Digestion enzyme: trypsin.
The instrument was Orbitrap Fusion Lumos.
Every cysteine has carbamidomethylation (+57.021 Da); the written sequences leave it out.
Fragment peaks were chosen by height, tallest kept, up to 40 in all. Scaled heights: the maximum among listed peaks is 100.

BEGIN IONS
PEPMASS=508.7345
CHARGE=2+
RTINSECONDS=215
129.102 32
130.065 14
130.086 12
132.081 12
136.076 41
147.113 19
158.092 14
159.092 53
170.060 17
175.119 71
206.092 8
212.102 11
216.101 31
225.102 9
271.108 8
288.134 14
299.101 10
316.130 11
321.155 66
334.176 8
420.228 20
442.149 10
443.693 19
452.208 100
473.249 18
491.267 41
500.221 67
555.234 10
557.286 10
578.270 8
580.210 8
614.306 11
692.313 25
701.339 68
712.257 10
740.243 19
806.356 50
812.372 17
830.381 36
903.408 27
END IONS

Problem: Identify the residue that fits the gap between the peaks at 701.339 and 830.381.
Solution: Gap of 129.042 observed, consistent with residue mass 129.043 for glutamate (E).

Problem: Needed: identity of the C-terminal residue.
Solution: The residue is lysine (K).

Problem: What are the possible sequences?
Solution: WESGHCLK, very high, 99%

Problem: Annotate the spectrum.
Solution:
y1-H2O: 129.102
y1-NH3: 130.086
y1: 147.113
imm. W: 159.092
a2: 288.134
b2: 316.130
y3: 420.228
int SGHC: 442.149
precursor-NH3^2: 500.221
y4: 557.286
y5: 614.306
y6: 701.339
y7-H2O: 812.372
y7: 830.381

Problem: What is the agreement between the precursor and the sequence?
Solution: With a calculated m/z of 508.7346, the error comes to -0.1 ppm.

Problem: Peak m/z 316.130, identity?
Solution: The annotation at m/z 316.130 is b2, which stands for the first 2 residues (WE), charge 1+.

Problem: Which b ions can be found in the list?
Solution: b2.